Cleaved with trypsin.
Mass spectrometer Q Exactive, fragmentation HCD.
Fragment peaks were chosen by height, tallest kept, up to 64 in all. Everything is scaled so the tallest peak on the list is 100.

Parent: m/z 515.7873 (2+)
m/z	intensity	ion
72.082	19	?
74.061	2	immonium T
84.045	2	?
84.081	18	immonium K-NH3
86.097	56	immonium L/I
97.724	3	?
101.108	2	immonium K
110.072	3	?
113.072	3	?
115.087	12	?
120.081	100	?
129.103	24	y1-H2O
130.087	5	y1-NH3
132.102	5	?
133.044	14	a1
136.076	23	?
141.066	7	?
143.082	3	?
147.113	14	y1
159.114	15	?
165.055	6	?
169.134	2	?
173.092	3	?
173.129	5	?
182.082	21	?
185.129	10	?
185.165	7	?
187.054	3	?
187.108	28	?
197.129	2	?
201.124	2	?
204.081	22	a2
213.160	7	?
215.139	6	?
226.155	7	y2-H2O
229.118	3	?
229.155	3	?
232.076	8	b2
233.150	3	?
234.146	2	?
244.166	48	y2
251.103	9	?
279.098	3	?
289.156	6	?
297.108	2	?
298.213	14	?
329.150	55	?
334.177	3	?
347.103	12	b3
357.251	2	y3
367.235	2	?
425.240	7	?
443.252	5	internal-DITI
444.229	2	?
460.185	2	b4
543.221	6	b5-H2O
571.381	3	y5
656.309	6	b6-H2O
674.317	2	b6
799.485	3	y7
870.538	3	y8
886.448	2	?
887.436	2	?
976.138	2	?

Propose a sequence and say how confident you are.
C[Carbamidomethyl]ADITIIPK
Estimated confidence: 99%

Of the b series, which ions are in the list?
b2, b3, b4 and b6.

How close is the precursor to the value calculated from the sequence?
The calculated value is m/z 515.7837, and the resulting error is +7.0 ppm.